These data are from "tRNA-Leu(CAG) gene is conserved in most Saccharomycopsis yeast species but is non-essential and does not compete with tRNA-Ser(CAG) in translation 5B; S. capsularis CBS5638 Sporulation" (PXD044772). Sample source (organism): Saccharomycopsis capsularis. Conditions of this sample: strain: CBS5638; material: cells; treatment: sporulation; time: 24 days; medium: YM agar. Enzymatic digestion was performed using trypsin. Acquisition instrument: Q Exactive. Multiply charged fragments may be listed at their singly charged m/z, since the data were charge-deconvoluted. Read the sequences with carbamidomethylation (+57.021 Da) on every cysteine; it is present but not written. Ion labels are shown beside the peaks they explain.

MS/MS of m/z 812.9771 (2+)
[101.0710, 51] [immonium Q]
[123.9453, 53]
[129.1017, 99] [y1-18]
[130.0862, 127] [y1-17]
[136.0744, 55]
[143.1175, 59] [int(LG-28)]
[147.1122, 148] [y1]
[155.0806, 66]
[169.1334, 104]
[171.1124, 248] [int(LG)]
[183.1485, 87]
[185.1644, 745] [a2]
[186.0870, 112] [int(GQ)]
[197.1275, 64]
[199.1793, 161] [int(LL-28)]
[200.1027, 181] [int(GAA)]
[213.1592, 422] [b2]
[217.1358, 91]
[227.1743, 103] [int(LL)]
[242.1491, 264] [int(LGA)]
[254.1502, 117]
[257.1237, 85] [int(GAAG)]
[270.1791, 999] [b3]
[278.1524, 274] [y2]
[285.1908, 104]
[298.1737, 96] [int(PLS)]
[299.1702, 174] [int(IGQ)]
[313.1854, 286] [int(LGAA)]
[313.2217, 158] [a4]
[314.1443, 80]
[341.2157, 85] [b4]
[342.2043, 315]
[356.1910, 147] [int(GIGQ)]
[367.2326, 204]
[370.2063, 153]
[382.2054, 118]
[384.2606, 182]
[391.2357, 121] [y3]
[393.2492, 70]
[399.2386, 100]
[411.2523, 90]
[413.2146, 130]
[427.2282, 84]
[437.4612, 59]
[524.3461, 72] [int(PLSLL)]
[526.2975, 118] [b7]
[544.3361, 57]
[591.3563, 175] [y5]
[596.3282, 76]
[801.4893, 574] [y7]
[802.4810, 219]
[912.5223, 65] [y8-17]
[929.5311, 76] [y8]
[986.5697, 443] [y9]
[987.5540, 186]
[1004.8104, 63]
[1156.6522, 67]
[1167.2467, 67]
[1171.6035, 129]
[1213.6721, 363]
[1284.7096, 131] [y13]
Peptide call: VLGAAGGIGQPLSLLMK
Probability: 0.99
Competing matches: -
Formula: C73H129N19O20S
Error: +0.9 ppm
Bond coverage: 11 of 16
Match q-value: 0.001
Measured neutral mass: 1623.940 Da
Termini: one end was not made by the enzyme